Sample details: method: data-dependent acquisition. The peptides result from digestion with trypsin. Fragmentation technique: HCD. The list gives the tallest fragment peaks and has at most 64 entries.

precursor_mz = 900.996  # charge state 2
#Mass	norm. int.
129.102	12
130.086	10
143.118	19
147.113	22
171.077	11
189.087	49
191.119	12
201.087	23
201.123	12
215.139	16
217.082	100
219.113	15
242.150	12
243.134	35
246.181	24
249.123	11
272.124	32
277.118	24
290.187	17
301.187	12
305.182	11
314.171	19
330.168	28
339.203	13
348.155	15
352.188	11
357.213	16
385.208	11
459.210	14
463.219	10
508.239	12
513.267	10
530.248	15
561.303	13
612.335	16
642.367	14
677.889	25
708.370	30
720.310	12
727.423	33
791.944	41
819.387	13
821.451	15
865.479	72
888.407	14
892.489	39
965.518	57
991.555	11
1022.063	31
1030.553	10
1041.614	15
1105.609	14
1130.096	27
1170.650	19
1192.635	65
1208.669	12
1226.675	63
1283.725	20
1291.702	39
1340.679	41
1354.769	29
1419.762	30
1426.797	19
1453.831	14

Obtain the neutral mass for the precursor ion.
Mass (neutral) 1799.977 Da, computed as (m/z − 1.00728) × 2.

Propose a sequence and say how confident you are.
AFEVALENVRPTVEVK [99%]

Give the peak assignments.
y1-H2O 129.102
y1-NH3 130.086
y1 147.113
a2 191.119
b2 219.113
y2 246.181
int(ALE) 314.171
int(TVE) 330.168
b3 348.155
y3-H2O 357.213
y11²⁺ 642.367
y12²⁺ 677.889
y13²⁺ 727.423
y14²⁺ 791.944
y15²⁺ 865.479
p-NH3²⁺ 892.489
y9 1041.614
y10 1170.650
y11 1283.725
y12 1354.769
y13 1453.831